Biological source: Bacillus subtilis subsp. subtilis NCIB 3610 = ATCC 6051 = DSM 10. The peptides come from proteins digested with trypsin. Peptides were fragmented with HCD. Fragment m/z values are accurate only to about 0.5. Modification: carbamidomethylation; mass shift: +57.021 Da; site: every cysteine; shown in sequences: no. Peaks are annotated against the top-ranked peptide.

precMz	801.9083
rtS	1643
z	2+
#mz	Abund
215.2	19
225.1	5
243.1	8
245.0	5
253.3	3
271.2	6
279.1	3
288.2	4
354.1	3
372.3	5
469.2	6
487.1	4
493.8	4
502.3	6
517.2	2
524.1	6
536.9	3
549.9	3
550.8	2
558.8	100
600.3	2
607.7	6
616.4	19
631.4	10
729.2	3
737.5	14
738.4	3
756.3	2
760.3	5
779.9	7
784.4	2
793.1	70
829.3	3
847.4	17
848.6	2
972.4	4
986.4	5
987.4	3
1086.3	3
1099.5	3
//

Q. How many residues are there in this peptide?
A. 13 residues.

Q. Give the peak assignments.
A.
| m/z | ion |
|---|---|
| 288.2 | y2 +LR |
| 517.2 | y4 +QT |
| 631.4 | y5 +N |
| 847.4 | y7 +SE |
| 502.3 | y8(2+) +R |
| 558.8 | y9(2+) +L |
| 616.4 | y10(2+) +D |
| 737.5 | y12(2+) +LE |
| 243.1 | b2 +EL |
| 600.3 | b5 +EDL |
| 756.3 | b6 +R |
| 972.4 | b8 +SE |
| 271.2 | y2-NH3 |
| 829.3 | y7-H2O |
| 986.4 | y8-NH3 |
| 1099.5 | y9-NH3 |
| 225.1 | b2-H2O |
| 354.1 | b3-H2O |
| 469.2 | b4-H2O |
| 215.2 | a2 |
| 793.1 | prec-H2O(2+) |
| 848.6 | y7+i |
| 987.4 | y8-NH3+i |

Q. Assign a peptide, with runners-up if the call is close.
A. ELEDLRSENQTLR
Est. probability: 99%
Alternatives: n/a

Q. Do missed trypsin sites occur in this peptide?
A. 1 altogether: after R6.

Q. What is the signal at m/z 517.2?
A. That peak, m/z 517.2, is y4: the last 4 residues (QTLR), charge 1+.

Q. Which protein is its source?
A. Sporulation-specific transcriptional regulator GerR (gerR, O34549), residues 142 to 154.

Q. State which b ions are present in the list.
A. b2, b5, b6 and b8.